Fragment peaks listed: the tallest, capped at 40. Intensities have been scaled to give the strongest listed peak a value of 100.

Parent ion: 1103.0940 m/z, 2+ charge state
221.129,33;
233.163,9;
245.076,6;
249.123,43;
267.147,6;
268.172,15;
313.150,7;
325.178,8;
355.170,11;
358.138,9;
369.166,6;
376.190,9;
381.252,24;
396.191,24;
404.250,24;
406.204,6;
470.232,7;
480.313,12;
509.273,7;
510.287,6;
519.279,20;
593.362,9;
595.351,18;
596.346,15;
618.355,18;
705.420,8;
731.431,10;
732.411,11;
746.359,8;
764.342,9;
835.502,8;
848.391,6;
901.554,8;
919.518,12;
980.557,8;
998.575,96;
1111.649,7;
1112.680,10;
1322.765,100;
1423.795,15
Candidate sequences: {"TFFLDGTTPNLPGILVDGTVK": "near certain"}
Modified residues: none; Chemical formula: C102H161N23O31; Error: +0.3 ppm; Intensity explained: 63%; Backbone bonds with an ion: 10 of 20; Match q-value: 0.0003; Protein match: Endonuclease domain-containing 1 protein-like (A0A8K9WTC6); Protein positions: 36-56; Taxon: Oncorhynchus mykiss; Order taken from the database: T1-F2, D5-T7, P9-L11, P12-I14, G18-K21
Labelled peaks:
m/z 221.129: a2
m/z 249.123: b2
m/z 313.150: TPN internal
m/z 381.252: LPGI internal
m/z 396.191: b3
m/z 404.250: y4
m/z 509.273: b4
m/z 519.279: y5
m/z 618.355: y6
m/z 731.431: y7
m/z 998.575: y10
m/z 1322.765: y13
m/z 1423.795: y14

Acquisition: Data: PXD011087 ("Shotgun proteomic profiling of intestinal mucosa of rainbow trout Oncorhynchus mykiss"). Material from Oncorhynchus mykiss was analysed. For digestion, trypsin was used. Data were collected on TripleTOF 5600.